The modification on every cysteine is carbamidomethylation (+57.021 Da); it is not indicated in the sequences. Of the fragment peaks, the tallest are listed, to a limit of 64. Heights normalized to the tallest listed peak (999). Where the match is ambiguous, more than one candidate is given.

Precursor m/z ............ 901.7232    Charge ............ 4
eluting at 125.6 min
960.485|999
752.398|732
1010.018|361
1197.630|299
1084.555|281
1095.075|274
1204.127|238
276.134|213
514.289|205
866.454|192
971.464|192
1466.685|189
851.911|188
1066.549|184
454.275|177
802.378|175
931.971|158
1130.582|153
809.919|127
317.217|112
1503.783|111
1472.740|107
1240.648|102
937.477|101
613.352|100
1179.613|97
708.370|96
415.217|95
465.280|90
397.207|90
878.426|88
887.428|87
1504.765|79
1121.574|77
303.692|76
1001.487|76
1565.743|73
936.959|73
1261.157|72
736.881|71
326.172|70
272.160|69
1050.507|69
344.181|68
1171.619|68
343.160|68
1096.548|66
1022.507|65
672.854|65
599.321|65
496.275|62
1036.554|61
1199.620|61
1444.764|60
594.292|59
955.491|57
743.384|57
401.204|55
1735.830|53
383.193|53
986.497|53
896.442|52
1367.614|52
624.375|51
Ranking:
1. LETAVVENDLIFAGLVGMIDPERPEAAEAVHVAK 99%
Modifications: none
Molecular formula: C160H259N41O51S
Share of listed intensity explained: 72%
Cleavages seen: 20 of 33
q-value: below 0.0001
Labelled peaks: 272.160 int. TAV; 276.134 int. FAG; 317.217 y3; 326.172 b3-H2O; 343.160 int. VEN; 344.181 b3; 397.207 b4-H2O; 401.204 int. ETAV; 415.217 b4; 454.275 y4; 496.275 b5-H2O; 514.289 b5; 613.352 b6; 624.375 y6; 743.384 y14-H2O 2+; 752.398 y14 2+; 809.919 y15 2+; 866.454 y16 2+; 931.971 y17 2+; 960.485 y18 2+; 971.464 b9; 1010.018 y19 2+; 1066.549 y20 2+; 1084.555 b10; 1095.075 y21 2+; 1096.548 b31 3+; 1121.574 y11; 1130.582 y22 2+; 1179.613 b11-H2O; 1197.630 b11; 1204.127 y23 2+; 1444.764 a14; 1472.740 b14; 1503.783 y14

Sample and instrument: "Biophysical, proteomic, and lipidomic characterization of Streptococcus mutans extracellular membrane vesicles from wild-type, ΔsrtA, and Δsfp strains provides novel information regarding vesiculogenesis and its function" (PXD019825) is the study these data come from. The sample is from Streptococcus mutans serotype C. Sample details: material: cytoplasmic membrane; medium: Terleckyj defined medium; genotype: wild type. Proteins were digested with trypsin. Note that the instrument was Q Exactive HF.